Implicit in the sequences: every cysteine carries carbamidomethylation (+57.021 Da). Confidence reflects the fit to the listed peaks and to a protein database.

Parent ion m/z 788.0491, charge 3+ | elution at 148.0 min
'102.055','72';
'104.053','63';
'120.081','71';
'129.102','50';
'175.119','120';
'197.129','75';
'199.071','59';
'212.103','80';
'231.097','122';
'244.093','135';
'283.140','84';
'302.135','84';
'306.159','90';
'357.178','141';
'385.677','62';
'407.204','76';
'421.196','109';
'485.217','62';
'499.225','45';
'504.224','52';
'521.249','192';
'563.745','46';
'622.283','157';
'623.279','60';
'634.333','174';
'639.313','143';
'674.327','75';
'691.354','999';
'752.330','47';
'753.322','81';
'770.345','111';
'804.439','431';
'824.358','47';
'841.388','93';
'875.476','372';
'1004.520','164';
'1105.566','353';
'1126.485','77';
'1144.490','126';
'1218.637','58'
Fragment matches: 175.12 y(1) +R; 306.16 y(2) +M; 407.20 y(3) +T; 521.25 y(4) +N; 634.33 y(5) +L; 691.35 y(6) +G; 804.44 y(7) +L; 875.48 y(8) +A; 1004.52 y(9) +E; 1105.57 y(10) +T; 1218.64 y(11) +I; 244.09 b(2) +QD; 357.18 b(3) +L; 639.31 b(6) +PNA; 770.35 b(7) +M; 841.39 b(8) +A; 1144.49 b(11) +SSE; 504.22 y(4)-NH3; 674.33 y(6)-NH3; 622.28 b(6)-NH3; 752.33 b(7)-H2O; 753.32 b(7)-NH3; 824.36 b(8)-NH3; 1126.49 b(11)-H2O; 212.10 int. PN; 231.10 int. TE; 283.14 int. PNA; 302.14 int. TEA; 485.22 int. PNAMA; 102.06 E immonium; 104.05 M immonium
Possible peptides:
#1 QDLPNAMASSEITEALGLNTMR (0.99)
Mods: none | Chemical formula: C97H164N28O36S2 | Monoisotopic mass: 2361.1304 Da | Precursor error: -2.1 ppm | Explained intensity: 89% | Backbone bonds with an ion: 16 of 21 | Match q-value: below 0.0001 | Protein match: ADP-ribosylation factor (DPMN_120504, A0A9D4JS65) | Protein positions: 128-149 | Order not shown by the fragments: Q1-D2, P4-A6, S9-E11

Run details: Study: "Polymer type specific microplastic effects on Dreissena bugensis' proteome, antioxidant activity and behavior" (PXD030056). The sample under study is from Dreissena rostriformis bugensis. Protein digestion was performed with trypsin. Measured on Q Exactive HF-X.